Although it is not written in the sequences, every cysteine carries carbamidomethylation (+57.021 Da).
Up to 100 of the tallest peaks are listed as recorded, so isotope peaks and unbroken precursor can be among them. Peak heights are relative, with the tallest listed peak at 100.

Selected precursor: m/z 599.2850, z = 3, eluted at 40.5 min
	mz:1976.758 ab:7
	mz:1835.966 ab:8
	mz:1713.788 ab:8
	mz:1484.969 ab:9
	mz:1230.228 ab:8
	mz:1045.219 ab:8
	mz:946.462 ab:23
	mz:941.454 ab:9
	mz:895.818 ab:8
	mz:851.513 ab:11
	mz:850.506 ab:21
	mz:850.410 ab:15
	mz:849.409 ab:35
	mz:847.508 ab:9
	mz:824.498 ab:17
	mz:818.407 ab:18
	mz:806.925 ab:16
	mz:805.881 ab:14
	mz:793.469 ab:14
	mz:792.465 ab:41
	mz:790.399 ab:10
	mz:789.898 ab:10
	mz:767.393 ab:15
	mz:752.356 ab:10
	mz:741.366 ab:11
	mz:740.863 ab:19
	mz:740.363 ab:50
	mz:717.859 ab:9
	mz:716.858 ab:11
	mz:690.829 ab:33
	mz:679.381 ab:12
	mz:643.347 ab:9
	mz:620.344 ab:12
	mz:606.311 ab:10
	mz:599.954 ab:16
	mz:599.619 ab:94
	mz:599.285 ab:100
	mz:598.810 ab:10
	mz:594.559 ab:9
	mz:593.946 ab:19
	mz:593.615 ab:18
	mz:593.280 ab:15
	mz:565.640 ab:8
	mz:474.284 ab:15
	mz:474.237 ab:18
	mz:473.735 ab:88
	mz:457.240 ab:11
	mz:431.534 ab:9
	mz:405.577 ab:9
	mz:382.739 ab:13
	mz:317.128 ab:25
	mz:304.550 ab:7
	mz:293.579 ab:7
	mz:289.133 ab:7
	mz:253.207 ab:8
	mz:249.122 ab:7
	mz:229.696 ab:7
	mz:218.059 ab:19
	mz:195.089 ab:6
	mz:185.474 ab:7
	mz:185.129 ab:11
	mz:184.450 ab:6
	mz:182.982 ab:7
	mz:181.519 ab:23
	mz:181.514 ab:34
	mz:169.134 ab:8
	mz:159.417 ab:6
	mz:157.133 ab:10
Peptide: CGVVCDEEKVCSLLK
Probability correct: 90%
PTMs: only the fixed ones | Elemental formula: C73H126N20O26S3 | Error: +1.0 ppm | Bonds covered: 6 of 14 | Taxon: Chlamydomonas reinhardtii | Precursor neutral mass: 1794.833 Da
Ion assignments:
- b2+, 218.059
- a3+, 289.133
- b3+, 317.128
- internal-CSLL, 474.237
- precursor-H2O+++, 593.280
- precursor-NH3+++, 593.615
- precursor-NH3+++ M+1, 593.946
- precursor+++, 599.285
- precursor+++ M+1, 599.619
- precursor+++ M+2, 599.954
- y5+, 620.344
- y11++, 690.829
- y12++, 740.363
- y12++ M+1, 740.863
- y12++ M+2, 741.366
- y13++, 789.898
- y13++ M+1, 790.399
- y14++, 818.407
- y7+, 847.508

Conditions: Species of origin: Chlamydomonas reinhardtii. Recorded for this sample: strain: CC-4422 (dhc1b-3, mt+); genotype: dhc1b-3 temperature-sensitive dynein-2 heavy chain mutant; material: cilia; treatment: 34 °C for 10 hours, in situ DSSO cross-linking; medium: Tris-acetate-phosphate (TAP); extract: DSSO cross-linked peptides, size exclusion chromatography fraction; fraction: SEC C4. Proteins were cut into peptides with trypsin. The spectra were recorded on Orbitrap Eclipse.